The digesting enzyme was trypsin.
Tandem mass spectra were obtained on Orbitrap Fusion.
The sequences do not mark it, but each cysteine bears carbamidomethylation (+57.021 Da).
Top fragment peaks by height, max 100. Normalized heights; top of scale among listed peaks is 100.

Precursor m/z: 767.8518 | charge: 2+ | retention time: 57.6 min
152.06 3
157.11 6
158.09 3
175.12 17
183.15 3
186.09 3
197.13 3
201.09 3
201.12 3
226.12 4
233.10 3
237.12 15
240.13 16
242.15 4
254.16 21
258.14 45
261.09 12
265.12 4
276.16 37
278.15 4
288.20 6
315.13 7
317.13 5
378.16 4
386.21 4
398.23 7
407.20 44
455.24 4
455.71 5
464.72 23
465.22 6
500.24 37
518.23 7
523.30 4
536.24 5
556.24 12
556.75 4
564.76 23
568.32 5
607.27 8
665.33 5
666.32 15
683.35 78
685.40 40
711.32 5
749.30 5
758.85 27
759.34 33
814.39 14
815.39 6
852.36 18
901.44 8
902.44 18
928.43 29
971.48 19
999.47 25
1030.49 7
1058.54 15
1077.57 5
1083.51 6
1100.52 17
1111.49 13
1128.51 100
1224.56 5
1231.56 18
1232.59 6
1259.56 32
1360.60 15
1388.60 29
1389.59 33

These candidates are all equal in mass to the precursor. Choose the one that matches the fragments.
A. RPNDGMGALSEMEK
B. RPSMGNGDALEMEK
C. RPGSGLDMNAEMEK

RPGSGLDMNAEMEK, choice C. How many b and y ions match? 10 for A, 10 for B and 18 for C.

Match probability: 99%
Marked peaks: 276.16 y2 | 407.20 y3 | 536.24 y4 | 607.27 y5 | 852.36 y7 | 254.16 b2 | 455.24 b5 | 568.32 b6 | 683.35 b7 | 814.39 b8 | 928.43 b9 | 464.72 b9^2 | 999.47 b10 | 500.24 b10^2 | 1128.51 b11 | 564.76 b11^2 | 1259.56 b12 | 1388.60 b13 | 258.14 y2-H2O | 518.23 y4-H2O | 1360.60 y13-H2O | 665.33 b7-H2O | 666.32 b7-NH3 | 455.71 b9-H2O^2 | 1111.49 b11-NH3 | 556.24 b11-NH3^2 | 971.48 a10 | 1100.52 a11 | 1231.56 a12 | 758.85 parent-H2O^2 | 759.34 parent-NH3^2 | 158.09 internal-NA-CO | 186.09 internal-NA | 201.09 internal-AE | 233.10 internal-EM-CO | 261.09 internal-EM | 315.13 internal-NAE | 317.13 internal-MNA